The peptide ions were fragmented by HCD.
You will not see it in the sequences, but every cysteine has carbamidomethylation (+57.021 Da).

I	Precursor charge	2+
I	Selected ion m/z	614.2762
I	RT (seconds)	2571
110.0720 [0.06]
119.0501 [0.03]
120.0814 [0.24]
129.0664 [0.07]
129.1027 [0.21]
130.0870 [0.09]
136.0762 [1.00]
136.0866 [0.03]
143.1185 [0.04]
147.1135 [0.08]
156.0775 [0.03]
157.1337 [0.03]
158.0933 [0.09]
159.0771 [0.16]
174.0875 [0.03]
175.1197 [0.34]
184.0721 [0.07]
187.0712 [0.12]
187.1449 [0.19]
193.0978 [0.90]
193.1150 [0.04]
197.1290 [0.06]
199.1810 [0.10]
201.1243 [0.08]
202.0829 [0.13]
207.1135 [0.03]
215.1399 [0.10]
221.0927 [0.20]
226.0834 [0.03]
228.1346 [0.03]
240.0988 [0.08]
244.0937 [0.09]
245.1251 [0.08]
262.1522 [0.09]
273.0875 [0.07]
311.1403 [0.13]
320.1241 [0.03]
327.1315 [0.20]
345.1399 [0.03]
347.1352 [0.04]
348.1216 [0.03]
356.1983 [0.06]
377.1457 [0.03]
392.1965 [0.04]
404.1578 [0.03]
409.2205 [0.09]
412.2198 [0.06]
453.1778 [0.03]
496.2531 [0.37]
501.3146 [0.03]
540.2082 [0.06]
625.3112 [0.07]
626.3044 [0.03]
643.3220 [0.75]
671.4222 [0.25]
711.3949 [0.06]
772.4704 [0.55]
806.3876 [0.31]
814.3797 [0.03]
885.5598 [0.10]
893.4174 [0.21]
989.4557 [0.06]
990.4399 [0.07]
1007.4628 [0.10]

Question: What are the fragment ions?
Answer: 120.0814 [Imm-F], 136.0762 [Imm-Y], 158.0933 [y1-NH3], 174.0875 [internal-NS-CO], 175.1197 [y1], 184.0721 [internal-NS-H2O], 193.0978 [a2], 202.0829 [internal-NS], 221.0927 [b2], 245.1251 [y2-NH3], 262.1522 [y2], 311.1403 [internal-YF], 392.1965 [y3-NH3], 404.1578 [b4-H2O], 409.2205 [y3], 496.2531 [y4], 625.3112 [y5-H2O], 643.3220 [y5], 806.3876 [y6], 893.4174 [y7], 989.4557 [y8-H2O], 990.4399 [y8-NH3], 1007.4628 [y8]

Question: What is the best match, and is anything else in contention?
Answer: GYNSYFSFSR
How sure: very strong

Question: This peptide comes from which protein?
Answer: DNA-(apurinic or apyrimidinic site) endonuclease 2 (APEX2, Q9UBZ4), residues 65 to 74.

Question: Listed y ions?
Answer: y1, y2, y3, y4, y5, y6, y7 and y8.

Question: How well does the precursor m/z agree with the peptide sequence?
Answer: Referenced to the computed m/z of 614.2751, the error is +1.8 ppm.

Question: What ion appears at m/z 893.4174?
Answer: Assignment for m/z 893.4174: y7, i.e. the last 7 residues (SYFSFSR), charge 1+.